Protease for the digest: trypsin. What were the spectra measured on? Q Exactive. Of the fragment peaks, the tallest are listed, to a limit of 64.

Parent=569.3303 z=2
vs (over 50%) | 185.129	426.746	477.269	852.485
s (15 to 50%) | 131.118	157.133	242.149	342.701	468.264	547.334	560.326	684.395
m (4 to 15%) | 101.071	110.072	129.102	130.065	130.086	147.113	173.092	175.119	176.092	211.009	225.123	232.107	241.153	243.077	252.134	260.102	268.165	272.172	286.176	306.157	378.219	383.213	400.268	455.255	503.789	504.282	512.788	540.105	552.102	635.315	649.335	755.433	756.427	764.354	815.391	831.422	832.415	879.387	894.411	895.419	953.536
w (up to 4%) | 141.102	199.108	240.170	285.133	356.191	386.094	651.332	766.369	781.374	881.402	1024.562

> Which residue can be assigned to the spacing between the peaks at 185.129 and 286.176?
The two peaks differ by 101.047; this matches threonine (T), residue mass 101.048.

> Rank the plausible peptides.
LATPAHFKPR, probability 99%

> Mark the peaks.
imm. H 110.072
a2 157.133
internal AT 173.092
y1 175.119
b2 185.129
internal TP 199.108
b3-H2O 268.165
y2 272.172
internal HF 285.133
b3 286.176
internal PAH 306.157
y5++ 342.701
y6++ 378.219
y3 400.268
y7++ 426.746
y8-H2O++ 468.264
y8++ 477.269
y9-H2O++ 503.789
y9++ 512.788
y4 547.334
precursor-H2O++ 560.326
y5 684.395
y6 755.433
y7 852.485
y8 953.536
y9 1024.562

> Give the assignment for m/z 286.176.
The peak at m/z 286.176 is b3: the first 3 residues (LAT), charge 1+.

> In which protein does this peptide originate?
L-ornithine 5-monooxygenase (pvdA, A0AAW9D659, Burkholderia thailandensis), residues 400 to 409.

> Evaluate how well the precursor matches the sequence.
The deviation from the calculated m/z of 569.3300 is +0.5 ppm.

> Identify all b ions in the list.
b2 and b3.